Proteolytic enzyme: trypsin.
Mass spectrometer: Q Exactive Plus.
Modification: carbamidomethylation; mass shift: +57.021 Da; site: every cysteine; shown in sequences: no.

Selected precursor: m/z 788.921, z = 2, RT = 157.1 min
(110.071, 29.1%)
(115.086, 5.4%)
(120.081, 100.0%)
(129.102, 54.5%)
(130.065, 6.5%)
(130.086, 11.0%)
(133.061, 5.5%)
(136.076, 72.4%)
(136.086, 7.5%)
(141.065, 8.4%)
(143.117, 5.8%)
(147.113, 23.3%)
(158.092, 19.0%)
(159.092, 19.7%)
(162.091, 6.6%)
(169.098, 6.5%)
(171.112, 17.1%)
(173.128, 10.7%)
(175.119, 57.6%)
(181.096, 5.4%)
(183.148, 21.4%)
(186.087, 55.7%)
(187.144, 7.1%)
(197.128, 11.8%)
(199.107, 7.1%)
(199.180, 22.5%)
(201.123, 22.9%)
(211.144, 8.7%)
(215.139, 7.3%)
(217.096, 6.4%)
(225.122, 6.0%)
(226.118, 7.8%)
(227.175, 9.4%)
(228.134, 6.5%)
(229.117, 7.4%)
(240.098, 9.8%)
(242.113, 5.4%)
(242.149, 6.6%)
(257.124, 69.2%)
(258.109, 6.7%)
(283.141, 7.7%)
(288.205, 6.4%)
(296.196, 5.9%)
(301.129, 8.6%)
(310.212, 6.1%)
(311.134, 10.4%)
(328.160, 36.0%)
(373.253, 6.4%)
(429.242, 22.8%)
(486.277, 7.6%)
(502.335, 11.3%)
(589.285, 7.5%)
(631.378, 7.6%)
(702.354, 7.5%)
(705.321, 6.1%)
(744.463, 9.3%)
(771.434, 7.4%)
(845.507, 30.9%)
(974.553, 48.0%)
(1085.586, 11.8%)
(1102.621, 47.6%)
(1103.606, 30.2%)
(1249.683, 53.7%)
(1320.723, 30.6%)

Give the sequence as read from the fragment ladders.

The precursor sits at m/z 788.921 with charge 2+, so the neutral mass is 1575.827 Da.

y ladder, starting at 19.018 for water plus a proton, read from the C-terminus:
y1 175.119: +156.101 = R
y2 288.205: +113.086 = L/I
y4 502.335: +214.130 = a gap consistent with L/I + T
y5 631.378: +129.043 = E
y6 744.463: +113.085 = L/I
y7 845.507: +101.044 = T
y8 974.553: +129.046 = E
y9 1102.621: +128.068 = Q
y10 1249.683: +147.062 = F
y11 1320.723: +71.040 = A
How far from the last y ion to MH+? 256.11 = maybe Q + Q

b series, read from the N-terminus, beginning at a proton (1.007):
b2 186.087: +185.080 = a gap consistent with A + N, or G + Q
b3 257.124: +71.037 = A
b4 328.160: +71.036 = A

So far the sequence reads [gap 185.080]AAFQETLE[gap 214.130]LR, with masses in place of the unread parts. Each L may be isoleucine.

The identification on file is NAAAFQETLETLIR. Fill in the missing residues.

185.080 = NA (calculated 185.080)
214.130 = TL (calculated 214.132)
The peptide's calculated mass is 1575.826 Da.

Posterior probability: 99%
Fragment annotation: immonium F at 120.081, b_3+ at 257.124, y_1+ at 175.119, b_2+ at 186.087, y_10+ at 1249.683, y_8+ at 974.553, y_9+ at 1102.621, b_4+ at 328.160, y_7+ at 845.507, y_11+ at 1320.723, int(LI-CO) at 199.180, a_2+ at 158.092, y_9-NH3+ at 1085.586, int(TL-H2O) at 197.128, y_4+ at 502.335, b_4-NH3+ at 311.134, b_3-NH3+ at 240.098, int(LI) at 227.175, y_6+ at 744.463, y_5+ at 631.378, int(TL) at 215.139, int(TL-CO) at 187.144, int(QE) at 258.109, y_2+ at 288.205